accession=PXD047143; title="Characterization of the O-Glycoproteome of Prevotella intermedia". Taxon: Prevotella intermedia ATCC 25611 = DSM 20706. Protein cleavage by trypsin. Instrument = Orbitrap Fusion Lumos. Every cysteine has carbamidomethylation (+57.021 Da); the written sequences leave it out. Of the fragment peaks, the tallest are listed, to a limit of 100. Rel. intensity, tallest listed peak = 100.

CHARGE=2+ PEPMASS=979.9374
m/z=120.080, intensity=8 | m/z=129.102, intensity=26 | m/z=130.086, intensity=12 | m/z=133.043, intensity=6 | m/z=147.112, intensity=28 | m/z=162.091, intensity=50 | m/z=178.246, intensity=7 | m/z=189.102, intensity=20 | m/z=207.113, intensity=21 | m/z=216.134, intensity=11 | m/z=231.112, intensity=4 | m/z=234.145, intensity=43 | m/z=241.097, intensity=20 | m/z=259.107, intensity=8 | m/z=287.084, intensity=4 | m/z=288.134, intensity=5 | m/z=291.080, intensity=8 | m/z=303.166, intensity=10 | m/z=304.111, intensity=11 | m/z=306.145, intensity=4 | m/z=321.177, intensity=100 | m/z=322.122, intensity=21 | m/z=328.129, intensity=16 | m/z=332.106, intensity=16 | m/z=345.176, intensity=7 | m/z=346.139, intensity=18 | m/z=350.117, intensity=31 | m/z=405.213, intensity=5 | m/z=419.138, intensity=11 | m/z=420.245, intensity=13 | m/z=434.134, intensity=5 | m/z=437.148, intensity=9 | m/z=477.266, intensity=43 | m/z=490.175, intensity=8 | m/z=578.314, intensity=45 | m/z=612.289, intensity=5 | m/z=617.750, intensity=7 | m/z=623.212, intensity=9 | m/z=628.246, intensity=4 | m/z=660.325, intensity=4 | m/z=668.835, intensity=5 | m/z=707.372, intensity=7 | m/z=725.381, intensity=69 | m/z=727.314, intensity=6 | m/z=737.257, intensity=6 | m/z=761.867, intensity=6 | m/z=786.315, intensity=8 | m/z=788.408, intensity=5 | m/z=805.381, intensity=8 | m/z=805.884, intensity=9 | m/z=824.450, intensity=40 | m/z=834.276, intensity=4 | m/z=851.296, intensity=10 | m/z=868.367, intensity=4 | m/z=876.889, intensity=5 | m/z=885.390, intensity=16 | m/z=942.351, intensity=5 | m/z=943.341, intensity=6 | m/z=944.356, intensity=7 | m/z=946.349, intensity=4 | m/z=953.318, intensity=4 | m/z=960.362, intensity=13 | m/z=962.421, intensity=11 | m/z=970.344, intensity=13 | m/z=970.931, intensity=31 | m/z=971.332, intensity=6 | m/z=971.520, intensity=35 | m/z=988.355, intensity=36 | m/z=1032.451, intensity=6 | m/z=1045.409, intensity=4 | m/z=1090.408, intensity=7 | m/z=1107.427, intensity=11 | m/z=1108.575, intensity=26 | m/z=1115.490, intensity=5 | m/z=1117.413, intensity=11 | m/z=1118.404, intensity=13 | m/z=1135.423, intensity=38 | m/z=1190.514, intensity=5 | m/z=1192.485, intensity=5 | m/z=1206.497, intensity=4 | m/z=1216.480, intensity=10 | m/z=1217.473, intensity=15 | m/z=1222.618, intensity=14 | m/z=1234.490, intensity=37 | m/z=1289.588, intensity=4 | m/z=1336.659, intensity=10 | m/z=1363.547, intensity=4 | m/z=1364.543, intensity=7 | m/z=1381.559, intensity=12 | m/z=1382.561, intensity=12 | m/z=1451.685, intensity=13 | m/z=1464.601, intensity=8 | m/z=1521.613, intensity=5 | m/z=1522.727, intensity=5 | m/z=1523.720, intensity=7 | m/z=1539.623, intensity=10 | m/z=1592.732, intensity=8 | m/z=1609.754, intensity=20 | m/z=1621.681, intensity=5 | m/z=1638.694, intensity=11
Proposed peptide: none found